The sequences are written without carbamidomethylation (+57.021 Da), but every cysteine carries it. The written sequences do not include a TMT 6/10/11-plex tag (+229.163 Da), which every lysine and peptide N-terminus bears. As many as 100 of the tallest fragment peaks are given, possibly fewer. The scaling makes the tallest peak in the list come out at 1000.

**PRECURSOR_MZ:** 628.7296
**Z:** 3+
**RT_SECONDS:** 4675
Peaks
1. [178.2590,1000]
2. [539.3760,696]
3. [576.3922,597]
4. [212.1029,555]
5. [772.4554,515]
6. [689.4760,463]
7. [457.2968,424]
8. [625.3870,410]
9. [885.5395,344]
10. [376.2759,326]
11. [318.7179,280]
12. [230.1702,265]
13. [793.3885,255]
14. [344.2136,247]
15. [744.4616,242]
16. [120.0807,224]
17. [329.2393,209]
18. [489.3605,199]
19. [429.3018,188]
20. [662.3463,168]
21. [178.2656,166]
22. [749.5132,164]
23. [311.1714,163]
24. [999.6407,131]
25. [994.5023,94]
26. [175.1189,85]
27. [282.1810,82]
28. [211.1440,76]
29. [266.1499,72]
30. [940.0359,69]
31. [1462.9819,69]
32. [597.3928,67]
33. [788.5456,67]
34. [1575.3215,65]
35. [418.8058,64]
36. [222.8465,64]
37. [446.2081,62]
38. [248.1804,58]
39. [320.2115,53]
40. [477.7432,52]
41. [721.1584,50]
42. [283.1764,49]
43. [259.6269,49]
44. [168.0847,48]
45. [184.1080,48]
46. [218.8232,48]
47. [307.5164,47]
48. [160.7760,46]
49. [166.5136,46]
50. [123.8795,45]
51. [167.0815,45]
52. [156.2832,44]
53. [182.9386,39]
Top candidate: NIPAFLPNVLSLK (99%)
Chemical formula: C84[13C]8H152N18[15N]2O21; Monoisotopic mass: 1883.1650 Da; Cleavages seen: 10 of 12; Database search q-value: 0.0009
Identified fragments:
| m/z | ion |
|---|---|
| 120.0807 | Imm-F |
| 184.1080 | int(PN-CO) |
| 211.1440 | int(IP) |
| 212.1029 | int(PN) |
| 230.1702 | tag ion |
| 282.1810 | int(IPA) |
| 311.1714 | int(PNV) |
| 344.2136 | b1 |
| 376.2759 | y1 |
| 429.3018 | a2 |
| 457.2968 | b2 |
| 489.3605 | y2 |
| 576.3922 | y3 |
| 597.3928 | a4 |
| 625.3870 | b4 |
| 689.4760 | y4 |
| 744.4616 | a5 |
| 772.4554 | b5 |
| 788.5456 | y5 |
| 885.5395 | b6 |
| 999.6407 | y7 |

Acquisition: The biological material was derived from Cricetulus griseus. The study compares the proteomes of antibody-producing Chinese hamster lung (CHL-YN) cells, antibody-producing CHO-K1 cells and Chinese hamster lung tissue. The aim is to find which features of the fast-growing CHL-YN host come from the tissue and which are unique to the cell line. Biological triplicates of each group were TMT10plex-labelled, pooled and fractionated into 24 fractions, so each run holds all groups. Conditions of this sample: tmt channels: CHO-K1-IgG cells, CHL-YN-IgG cells, lung tissue (triplicates); fraction: 23. The peptides come from proteins digested with trypsin. Instrument: Orbitrap Fusion Lumos, HCD.